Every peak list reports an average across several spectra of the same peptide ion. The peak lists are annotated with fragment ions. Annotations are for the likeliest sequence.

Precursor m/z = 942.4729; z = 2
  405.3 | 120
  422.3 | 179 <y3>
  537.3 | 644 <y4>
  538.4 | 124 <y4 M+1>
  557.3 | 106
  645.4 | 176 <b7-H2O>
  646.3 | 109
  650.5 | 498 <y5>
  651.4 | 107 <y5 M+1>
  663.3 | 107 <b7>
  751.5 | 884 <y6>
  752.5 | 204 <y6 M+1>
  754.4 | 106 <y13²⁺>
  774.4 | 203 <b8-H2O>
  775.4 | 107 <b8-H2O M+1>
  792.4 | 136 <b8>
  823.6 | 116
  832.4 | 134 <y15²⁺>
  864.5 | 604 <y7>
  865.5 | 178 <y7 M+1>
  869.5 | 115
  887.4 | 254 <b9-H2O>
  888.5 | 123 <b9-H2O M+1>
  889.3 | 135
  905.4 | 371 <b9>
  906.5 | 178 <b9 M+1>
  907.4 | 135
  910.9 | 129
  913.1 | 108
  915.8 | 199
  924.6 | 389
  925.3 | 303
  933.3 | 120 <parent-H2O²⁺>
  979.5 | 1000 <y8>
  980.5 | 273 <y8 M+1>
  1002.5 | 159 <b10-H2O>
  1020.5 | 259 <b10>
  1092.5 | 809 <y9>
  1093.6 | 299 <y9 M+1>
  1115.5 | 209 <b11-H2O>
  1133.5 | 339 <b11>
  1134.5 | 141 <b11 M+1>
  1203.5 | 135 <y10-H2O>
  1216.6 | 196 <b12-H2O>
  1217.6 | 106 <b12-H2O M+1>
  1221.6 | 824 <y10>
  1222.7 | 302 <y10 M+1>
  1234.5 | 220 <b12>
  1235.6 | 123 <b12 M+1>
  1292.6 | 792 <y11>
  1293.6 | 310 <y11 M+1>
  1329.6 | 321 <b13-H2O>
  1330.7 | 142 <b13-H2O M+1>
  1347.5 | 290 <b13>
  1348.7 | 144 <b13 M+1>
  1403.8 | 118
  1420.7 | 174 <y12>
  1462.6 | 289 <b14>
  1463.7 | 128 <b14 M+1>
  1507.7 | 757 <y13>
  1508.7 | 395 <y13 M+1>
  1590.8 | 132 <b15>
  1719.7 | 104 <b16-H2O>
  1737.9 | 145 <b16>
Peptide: GYGVSQAELDLTLDQFK, 0.99
PTMs: none; Chemical formula: C84H130N20O29; Monoisotopic mass: 1882.9313 Da; Source protein: DNA-directed RNA polymerases I, II, and III subunit RPABC1 (rpb5, Q09191); Taxon: Schizosaccharomyces pombe

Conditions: The specimen is from Schizosaccharomyces pombe. Acquired with CID fragmentation. MS2 resolution: low (0.5 m/z tolerance).